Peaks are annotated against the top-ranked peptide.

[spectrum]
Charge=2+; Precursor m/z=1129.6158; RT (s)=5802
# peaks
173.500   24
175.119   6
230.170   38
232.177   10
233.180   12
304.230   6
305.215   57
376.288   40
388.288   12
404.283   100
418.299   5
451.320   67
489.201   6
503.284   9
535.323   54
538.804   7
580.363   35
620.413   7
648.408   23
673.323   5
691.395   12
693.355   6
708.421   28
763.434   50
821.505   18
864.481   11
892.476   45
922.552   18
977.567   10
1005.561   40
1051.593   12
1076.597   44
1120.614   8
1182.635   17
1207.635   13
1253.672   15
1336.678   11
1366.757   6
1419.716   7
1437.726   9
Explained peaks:
m/z 404.283: b1
m/z 451.320: y1
m/z 305.215: tag ion
m/z 535.323: b2
m/z 763.434: b4
m/z 892.476: b5
m/z 1076.597: b7
m/z 1005.561: b6
m/z 376.288: a1
m/z 580.363: y2
m/z 708.421: y3
m/z 648.408: b3
m/z 922.552: y5
m/z 821.505: y4
m/z 1182.635: y7
m/z 1253.672: y8
m/z 1207.635: b8
m/z 1051.593: y6
m/z 691.395: y3-NH3
m/z 1336.678: b9
m/z 864.481: a5
m/z 977.567: a6
m/z 1437.726: b10
m/z 1120.614: prec-H2O^2+
m/z 620.413: a3
m/z 1419.716: b10-H2O
m/z 489.201: int MLDE
m/z 1366.757: y9
Sequences that fit:
  [TMTpro]-VMLDELAMETLQEK[TMTpro] (0.99)
PTMs: a TMTpro tag on the N-terminus and a TMTpro tag on K14
Formula: C86[13C]14H170N18[15N]4O31S2
Mass error: -1.1 ppm
Intensity explained: 85%
Protein: GRIP1-associated protein 1 (Gripap1, Q9JHZ4)
Position in protein: 427-440
Order not shown by the fragments: none

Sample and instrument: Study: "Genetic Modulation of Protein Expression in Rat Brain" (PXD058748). The sample under study is from Rattus norvegicus. Sample details: material: whole brain. The peptides come from proteins digested with trypsin. The spectra come from Orbitrap Fusion, and fragmentation was by HCD.